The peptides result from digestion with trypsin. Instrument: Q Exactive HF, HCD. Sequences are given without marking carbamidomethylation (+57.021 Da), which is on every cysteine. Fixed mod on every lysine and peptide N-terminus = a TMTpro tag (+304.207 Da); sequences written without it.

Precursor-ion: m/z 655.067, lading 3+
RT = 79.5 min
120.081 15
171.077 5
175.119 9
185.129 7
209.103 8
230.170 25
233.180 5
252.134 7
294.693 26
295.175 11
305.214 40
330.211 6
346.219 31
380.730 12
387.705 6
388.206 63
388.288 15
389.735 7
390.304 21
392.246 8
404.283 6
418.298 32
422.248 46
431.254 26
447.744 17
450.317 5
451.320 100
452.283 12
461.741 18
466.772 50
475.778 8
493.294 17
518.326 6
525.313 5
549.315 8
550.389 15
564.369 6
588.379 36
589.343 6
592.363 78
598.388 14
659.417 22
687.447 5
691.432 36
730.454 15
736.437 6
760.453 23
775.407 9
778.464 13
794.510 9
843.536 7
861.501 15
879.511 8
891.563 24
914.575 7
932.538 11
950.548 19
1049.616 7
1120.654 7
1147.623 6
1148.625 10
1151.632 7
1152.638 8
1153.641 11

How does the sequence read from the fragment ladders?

Precursor record: m/z 655.067 | charge 3+ | neutral mass 1962.179 Da.

y series read C-terminus first; origin at water plus a proton (19.018):
y1 451.320: +432.302 = K(+304.21)
y2 588.379: +137.059 = H
y3 659.417: +71.038 = A
y4 730.454: +71.037 = A
y5 843.536: +113.082 = L/I
y6 914.575: +71.039 = A
The last y ion falls 1048.61 short of MH+, which corresponds to an open gap

b series, N-terminal residue first, counted from a proton (1.007):
b1 392.246: +391.239 = S with the terminal +304.21
b2 493.294: +101.048 = T
b3 592.363: +99.069 = V
b4 691.432: +99.069 = V
b5 778.464: +87.032 = S
b6 879.511: +101.047 = T
b7 950.548: +71.037 = A
b8 1049.616: +99.068 = V
b9 1120.654: +71.038 = A

STVVSTAVALAAHK is the matched peptide, and its calculated mass is 1962.176 Da. Note that the steps do not separate L from I.

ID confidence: firm, 99%
Peak annotations:
internal AL: 185.129
internal AH: 209.103
y2^2+: 294.693
intact tag: 305.214
y3^2+: 330.211
b1: 392.246
y1: 451.320
b2: 493.294
a3: 564.369
y2: 588.379
b3: 592.363
y3: 659.417
b4: 691.432
y4: 730.454
b5-H2O: 760.453
b5: 778.464
y5: 843.536
b6-H2O: 861.501
b6: 879.511
y6: 914.575
b7-H2O: 932.538
b7: 950.548
b8: 1049.616
b9: 1120.654